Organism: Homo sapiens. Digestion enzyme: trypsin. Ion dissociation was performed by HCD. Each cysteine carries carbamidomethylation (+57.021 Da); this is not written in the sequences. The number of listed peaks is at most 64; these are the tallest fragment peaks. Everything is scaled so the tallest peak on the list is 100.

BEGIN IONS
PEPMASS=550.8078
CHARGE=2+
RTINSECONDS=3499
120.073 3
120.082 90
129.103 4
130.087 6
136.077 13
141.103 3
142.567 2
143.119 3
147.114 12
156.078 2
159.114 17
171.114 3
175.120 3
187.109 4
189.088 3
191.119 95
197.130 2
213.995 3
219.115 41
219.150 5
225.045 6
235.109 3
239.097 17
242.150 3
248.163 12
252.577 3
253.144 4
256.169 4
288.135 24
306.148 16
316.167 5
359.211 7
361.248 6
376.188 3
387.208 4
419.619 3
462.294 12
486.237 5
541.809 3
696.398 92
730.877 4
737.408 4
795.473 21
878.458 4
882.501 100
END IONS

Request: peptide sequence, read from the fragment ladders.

The precursor sits at m/z 550.8078 with charge 2+, so the neutral mass is 1099.601 Da.

The y series is read from the C-terminus and starts from water plus a proton (19.018):
y1 147.114: +128.096 = K
y2 248.163: +101.049 = T
y3 361.248: +113.085 = L/I
y4 462.294: +101.046 = T
y6 696.398: +234.104 = a mass that would fit A + Y, or F + S, or H + P
y7 795.473: +99.075 = V
y8 882.501: +87.028 = S
From the last y ion to the intact peptide (MH+): 218.11 = a mass that would fit A + F

Reading from the N-terminal end, the b series starts at a proton (1.007):
b2 219.115: +218.108 = a mass that would fit A + F
b3 306.148: +87.033 = S

Combined: <218.108>SV<234.104>TLTK. These steps give only the mass of each gap. L stands for leucine or isoleucine, which have the same mass.

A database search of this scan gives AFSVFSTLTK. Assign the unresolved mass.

218.108 Da is AF, whose residues add up to 218.106.
234.104 Da is FS, whose residues add up to 234.100.
The peptide's calculated mass is 1099.591 Da.

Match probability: 0.99
Annotated peaks:
120.082 → F immonium
129.103 → y(1)-H2O
130.087 → y(1)-NH3
147.114 → y(1)
159.114 → internal SV-CO
187.109 → internal SV
189.088 → internal ST
191.119 → a(2)
219.115 → b(2)
235.109 → internal FS
248.163 → y(2)
288.135 → b(3)-H2O
306.148 → b(3)
361.248 → y(3)
387.208 → b(4)-H2O
462.294 → y(4)
696.398 → y(6)
795.473 → y(7)
882.501 → y(8)